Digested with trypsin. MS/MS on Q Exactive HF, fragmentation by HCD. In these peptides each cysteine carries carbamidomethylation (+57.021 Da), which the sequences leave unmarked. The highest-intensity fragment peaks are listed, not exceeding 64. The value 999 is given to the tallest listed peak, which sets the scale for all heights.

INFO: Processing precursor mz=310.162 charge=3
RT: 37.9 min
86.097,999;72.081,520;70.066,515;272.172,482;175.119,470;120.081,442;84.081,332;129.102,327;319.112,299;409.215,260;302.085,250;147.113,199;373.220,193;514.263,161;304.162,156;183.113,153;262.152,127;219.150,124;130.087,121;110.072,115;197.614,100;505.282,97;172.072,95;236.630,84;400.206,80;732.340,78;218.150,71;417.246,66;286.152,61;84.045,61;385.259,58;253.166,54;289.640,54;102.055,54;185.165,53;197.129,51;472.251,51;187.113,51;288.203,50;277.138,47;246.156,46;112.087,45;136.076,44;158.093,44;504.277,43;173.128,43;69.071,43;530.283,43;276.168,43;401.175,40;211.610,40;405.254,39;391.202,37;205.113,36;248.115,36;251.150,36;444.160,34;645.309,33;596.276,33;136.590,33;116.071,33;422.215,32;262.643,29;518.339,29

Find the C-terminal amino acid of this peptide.
That is arginine (R).

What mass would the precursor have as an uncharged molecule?
927.464 Da, i.e. (m/z − 1.00728) × 3.

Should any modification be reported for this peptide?
No, nothing to report.

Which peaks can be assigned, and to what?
{"70.066": "Imm-P", "72.081": "Imm-V", "110.072": "Imm-H", "112.087": "Imm-R-NH3", "120.081": "Imm-F", "158.093": "y1-NH3", "175.119": "y1", "197.129": "b2", "246.156": "y2", "277.138": "y7+++", "530.283": "y4", "645.309": "y5", "732.340": "y6"}

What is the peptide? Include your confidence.
VPSDFHAR
Confidence: 95%